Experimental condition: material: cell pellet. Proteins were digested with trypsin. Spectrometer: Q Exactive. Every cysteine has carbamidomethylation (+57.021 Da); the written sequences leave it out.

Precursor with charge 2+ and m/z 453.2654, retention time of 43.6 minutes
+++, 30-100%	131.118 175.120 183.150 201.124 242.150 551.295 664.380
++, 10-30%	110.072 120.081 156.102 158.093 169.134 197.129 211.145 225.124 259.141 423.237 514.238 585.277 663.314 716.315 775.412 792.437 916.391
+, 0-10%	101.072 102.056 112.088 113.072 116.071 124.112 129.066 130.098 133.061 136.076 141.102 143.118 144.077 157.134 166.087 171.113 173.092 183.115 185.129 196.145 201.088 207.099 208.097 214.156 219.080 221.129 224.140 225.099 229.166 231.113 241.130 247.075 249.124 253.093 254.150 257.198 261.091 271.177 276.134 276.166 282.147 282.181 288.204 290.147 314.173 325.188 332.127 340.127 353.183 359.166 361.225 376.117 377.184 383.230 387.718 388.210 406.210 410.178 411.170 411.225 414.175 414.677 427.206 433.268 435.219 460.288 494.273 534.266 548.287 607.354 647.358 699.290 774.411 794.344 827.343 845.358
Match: IQLGAFTR (firm)
PTMs: none; Molecular formula: C41H68N12O11; Monoisotopic mass: 904.5131 Da; Error: +3.5 ppm; Intensity explained: 48%; Backbone bonds with an ion: 7 of 7; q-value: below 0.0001; Observed mass: 904.516 Da; Residues whose order the peaks leave open: none
Peak labels: 101.072 -> imm. Q, 112.088 -> imm. R-NH3, 120.081 -> imm. F, 129.066 -> GA internal, 143.118 -> LG-CO internal, 158.093 -> y1-NH3, 171.113 -> LG internal, 175.120 -> y1, 214.156 -> a2, 221.129 -> FT-CO internal, 224.140 -> b2-H2O, 225.124 -> b2-NH3, 231.113 -> FT-H2O internal, 242.150 -> b2, 249.124 -> FT internal, 259.141 -> y2-NH3, 276.134 -> GAF internal, 276.166 -> y2, 377.184 -> GAFT internal, 387.718 -> y7-H2O^2, 388.210 -> y7-NH3^2, 406.210 -> y3-NH3, 423.237 -> y3, 494.273 -> y4, 534.266 -> y5-NH3, 551.295 -> y5, 647.358 -> y6-NH3, 664.380 -> y6, 775.412 -> y7-NH3, 792.437 -> y7
Likely also present: DIPLAEMASHDR/3 at m/z 452.22, with 290.147 -> y2, 427.206 -> y3, 514.238 -> y4, 585.277 -> y5, 716.315 -> y6, 845.358 -> y7, 916.391 -> y8